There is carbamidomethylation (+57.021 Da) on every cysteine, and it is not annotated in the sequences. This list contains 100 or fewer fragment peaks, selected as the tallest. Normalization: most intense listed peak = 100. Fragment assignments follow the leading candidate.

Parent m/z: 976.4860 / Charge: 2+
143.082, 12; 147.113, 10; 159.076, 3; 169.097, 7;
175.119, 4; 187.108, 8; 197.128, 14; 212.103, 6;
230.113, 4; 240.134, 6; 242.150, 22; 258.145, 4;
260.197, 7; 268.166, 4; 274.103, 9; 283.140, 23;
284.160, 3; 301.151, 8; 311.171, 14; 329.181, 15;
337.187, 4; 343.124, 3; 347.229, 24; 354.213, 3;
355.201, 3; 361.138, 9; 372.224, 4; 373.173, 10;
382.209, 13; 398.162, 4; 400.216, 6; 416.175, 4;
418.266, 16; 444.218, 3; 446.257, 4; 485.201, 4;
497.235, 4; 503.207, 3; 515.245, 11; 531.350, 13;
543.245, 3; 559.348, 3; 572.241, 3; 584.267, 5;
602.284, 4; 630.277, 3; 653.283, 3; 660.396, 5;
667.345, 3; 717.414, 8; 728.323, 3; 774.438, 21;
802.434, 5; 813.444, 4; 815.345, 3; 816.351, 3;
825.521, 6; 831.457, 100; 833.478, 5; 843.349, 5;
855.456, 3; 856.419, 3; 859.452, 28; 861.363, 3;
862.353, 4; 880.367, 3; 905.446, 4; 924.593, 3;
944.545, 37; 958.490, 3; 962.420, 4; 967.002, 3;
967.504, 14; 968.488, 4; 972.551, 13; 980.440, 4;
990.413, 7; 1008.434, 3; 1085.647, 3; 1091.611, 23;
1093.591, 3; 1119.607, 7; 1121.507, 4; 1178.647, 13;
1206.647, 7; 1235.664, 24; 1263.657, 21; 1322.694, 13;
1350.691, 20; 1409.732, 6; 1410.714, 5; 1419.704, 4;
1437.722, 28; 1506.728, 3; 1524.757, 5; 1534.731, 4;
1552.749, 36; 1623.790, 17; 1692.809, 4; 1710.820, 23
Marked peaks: 831.46 -> y9 | 944.55 -> y10 | 1552.75 -> y16 | 1437.72 -> y15 | 347.23 -> y3 | 1091.61 -> y11 | 1710.82 -> y18 | 242.15 -> b3 | 1263.66 -> y13 | 774.44 -> y8 | 1350.69 -> y14 | 1623.79 -> y17 | 418.27 -> y4 | 329.18 -> b4 | 311.17 -> b4-H2O | 382.21 -> b5-H2O | 531.35 -> y5 | 143.08 -> b2 | 515.25 -> b6 | 373.17 -> internal-VSAD | 147.11 -> y1 | 274.10 -> internal-SAD | 361.14 -> internal-SADS | 187.11 -> internal-VS | 717.41 -> y7 | 260.20 -> y2 | 1206.65 -> y12 | 169.10 -> internal-VS-H2O | 990.41 -> b11-H2O | 240.13 -> internal-AVS-H2O | 400.22 -> b5 | 843.35 -> b10-H2O | 660.40 -> y6 | 584.27 -> b7-H2O | 258.15 -> internal-AVS | 602.28 -> b7 | 497.24 -> b6-H2O | 1121.51 -> b12 | 1419.70 -> y15-H2O | 372.22 -> a5 | 1692.81 -> y18-H2O | 813.44 -> y9-H2O | 905.45 -> y19++ | 1008.43 -> b11 | 728.32 -> b9-H2O | 159.08 -> internal-SA | 861.36 -> b10
Proposed sequence: AAVSADSSGS(+27.99)FIGGGELASLK
Confidence: medium, 70%
Could also be: AAVSADSS(+27.99)GSFIGGGELASLK (very low, 15%)
Same sequence; the site is what is uncertain.
Observed mass: 1950.957 Da

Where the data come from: Experimental condition: organism: Synechococcus; treatment: cyanophage infection. Enzymatic digestion was performed using trypsin. The peptide ions were fragmented by HCD; the mass spectrometer was Q Exactive.